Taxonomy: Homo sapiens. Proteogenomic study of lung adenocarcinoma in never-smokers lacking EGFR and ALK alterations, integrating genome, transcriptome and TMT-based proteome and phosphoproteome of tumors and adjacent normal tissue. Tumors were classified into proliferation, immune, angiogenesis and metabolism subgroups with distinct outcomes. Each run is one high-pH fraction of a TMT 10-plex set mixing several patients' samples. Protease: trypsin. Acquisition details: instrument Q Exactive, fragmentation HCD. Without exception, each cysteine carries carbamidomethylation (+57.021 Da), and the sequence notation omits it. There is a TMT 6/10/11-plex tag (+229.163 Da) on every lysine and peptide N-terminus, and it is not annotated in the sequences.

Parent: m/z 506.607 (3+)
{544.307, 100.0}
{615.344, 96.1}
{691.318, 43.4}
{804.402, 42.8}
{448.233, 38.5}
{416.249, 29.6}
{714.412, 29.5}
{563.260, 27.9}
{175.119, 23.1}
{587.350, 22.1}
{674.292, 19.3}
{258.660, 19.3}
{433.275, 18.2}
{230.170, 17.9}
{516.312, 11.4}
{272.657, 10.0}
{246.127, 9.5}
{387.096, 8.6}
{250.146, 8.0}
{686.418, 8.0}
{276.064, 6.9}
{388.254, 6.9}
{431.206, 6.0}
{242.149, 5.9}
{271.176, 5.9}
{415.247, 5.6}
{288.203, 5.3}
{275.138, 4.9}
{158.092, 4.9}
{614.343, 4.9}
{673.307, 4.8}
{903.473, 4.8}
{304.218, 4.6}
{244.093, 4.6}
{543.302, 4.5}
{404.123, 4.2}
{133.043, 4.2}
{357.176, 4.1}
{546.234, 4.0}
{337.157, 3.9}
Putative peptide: WQAVLQDCIR
Reliability: 99%
Runners-up: none in contention
Formula: C64[13C]4H109N18[15N]O18S
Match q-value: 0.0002
Protein match: Protein Niban 2 (NIBAN2, Q96TA1)
Species: Homo sapiens
Residues whose order the peaks leave open: none
Matched peaks:
y(1) 175.119
y(2) 288.203
y(3) 448.233
y(4) 563.260
y(5) 691.318
y(6) 804.402
y(7) 903.473
b(1) 416.249
b(2) 544.307
b(3) 615.344
b(4) 714.412
y(1)-NH3 158.092
y(2)-NH3 271.176
y(3)-NH3 431.206
y(4)-NH3 546.234
y(5)-H2O 673.307
y(5)-NH3 674.292
y(5)-H2O²⁺ 337.157
a(1) 388.254
a(2) 516.312
a(3) 587.350
a(4) 686.418
int LQ 242.149
int QD 244.093
int DC 276.064
int LQD 357.176
int QDC 404.123
imm(C(cam)) 133.043
cleaved tag 230.170